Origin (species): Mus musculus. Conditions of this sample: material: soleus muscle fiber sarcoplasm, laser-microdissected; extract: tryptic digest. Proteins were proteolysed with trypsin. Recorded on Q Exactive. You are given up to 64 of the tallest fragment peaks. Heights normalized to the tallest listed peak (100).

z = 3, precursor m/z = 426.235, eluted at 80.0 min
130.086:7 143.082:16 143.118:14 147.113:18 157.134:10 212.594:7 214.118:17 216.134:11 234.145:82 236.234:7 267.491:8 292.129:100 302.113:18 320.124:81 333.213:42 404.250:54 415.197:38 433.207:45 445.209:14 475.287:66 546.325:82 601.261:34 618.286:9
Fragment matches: 147.11 is y1 +K, 234.15 is y2 +S, 333.21 is y3 +V, 404.25 is y4 +A, 475.29 is y5 +A, 546.33 is y6 +A, 320.12 is b2 +(cam)-DF, 433.21 is b3 +L, 618.29 is b6 +AGG, 130.09 is y1-NH3, 216.13 is y2-H2O, 302.11 is b2-H2O, 415.20 is b3-H2O, 292.13 is a2, 143.08 is int(AA), 214.12 is int(AAA)
Assignment: (cam)-DFLAGGIAAAVSK
Certainty: 0.65
Competing matches: D(cam)FLAGGIAAAVSK (prob. 0.05)
The peaks do not settle the modification site.
Observed mass: 1275.683 Da